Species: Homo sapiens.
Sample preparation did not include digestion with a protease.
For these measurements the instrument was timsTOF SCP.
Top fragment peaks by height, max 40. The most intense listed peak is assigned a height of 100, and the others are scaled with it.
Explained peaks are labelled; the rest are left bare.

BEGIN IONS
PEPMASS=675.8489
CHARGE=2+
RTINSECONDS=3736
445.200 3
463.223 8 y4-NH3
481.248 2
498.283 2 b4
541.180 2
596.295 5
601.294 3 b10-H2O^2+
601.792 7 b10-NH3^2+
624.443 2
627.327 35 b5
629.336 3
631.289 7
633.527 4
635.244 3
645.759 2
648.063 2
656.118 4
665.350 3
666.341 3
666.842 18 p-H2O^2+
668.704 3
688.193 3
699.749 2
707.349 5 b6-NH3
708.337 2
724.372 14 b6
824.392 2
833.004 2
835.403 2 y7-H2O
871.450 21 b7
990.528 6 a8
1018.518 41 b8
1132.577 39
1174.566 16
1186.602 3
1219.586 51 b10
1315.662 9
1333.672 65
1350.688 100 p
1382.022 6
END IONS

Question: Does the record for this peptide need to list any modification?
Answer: Modifications to report: none.

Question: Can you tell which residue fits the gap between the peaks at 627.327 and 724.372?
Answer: Measured gap 97.045 versus residue mass 97.053: a match to proline (P).

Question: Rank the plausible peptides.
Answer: RPPFEPFFNSL
ID confidence: almost certain, 99%

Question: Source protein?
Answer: Dual oxidase 1 (DUOX1, Q9NRD9), residues 1495 to 1505; it is shared, with other genes numbering 1.

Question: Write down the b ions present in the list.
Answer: b4, b5, b6, b7, b8 and b10.

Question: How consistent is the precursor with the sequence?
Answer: Compared with the calculated m/z (675.8457), the error amounts to +4.8 ppm.

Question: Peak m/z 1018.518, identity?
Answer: The peak at m/z 1018.518 belongs to b8, i.e. the first 8 residues (RPPFEPFF), charge 1+.